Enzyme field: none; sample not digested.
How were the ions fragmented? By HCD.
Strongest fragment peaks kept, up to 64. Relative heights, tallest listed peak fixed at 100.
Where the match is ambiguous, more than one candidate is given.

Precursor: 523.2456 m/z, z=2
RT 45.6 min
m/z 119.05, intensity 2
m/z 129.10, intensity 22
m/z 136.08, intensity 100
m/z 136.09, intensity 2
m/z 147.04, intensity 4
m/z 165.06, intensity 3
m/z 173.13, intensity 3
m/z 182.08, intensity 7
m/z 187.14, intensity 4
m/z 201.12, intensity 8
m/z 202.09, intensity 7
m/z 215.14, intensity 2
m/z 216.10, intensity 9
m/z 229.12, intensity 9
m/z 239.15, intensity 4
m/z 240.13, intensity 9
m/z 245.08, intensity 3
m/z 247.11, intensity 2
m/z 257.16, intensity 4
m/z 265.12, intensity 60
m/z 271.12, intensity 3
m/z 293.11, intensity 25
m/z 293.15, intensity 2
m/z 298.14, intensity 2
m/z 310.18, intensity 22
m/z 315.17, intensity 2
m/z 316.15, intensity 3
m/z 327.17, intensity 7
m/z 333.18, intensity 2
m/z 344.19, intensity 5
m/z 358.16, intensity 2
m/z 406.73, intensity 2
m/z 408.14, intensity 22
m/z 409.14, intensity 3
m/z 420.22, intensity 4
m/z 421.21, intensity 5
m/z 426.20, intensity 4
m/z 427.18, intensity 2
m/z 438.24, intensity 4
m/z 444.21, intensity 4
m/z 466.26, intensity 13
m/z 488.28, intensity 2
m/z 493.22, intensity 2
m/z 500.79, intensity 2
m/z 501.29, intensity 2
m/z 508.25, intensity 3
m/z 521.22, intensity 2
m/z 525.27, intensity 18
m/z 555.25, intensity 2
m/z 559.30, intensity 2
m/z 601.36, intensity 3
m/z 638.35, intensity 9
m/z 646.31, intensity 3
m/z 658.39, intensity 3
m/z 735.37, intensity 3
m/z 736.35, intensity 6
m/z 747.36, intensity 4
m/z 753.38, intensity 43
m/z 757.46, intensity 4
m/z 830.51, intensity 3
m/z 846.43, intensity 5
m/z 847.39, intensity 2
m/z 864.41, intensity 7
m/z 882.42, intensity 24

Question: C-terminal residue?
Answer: Y, tyrosine.

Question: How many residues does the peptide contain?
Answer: Peptide length = 8 residues.

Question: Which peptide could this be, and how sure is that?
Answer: YEDLSQKY
Est. probability: 99%

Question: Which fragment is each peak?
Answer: {"182.08": "y_1", "310.18": "y_2", "438.24": "y_3", "525.27": "y_4", "638.35": "y_5", "753.38": "y_6", "882.42": "y_7", "293.11": "b_2", "408.14": "b_3", "521.22": "b_4", "864.41": "b_7", "293.15": "y_2-NH3", "420.22": "y_3-H2O", "421.21": "y_3-NH3", "508.25": "y_4-NH3", "735.37": "y_6-H2O", "736.35": "y_6-NH3", "265.12": "a_2", "173.13": "int(LS-CO)", "201.12": "int(LS)", "216.10": "int(SQ)", "229.12": "int(DL)", "245.08": "int(ED)", "257.16": "int(QK)", "298.14": "int(DLS-H2O)", "316.15": "int(DLS)", "344.19": "int(SQK)", "358.16": "int(EDL)", "444.21": "int(DLSQ)", "136.08": "imm(Y)"}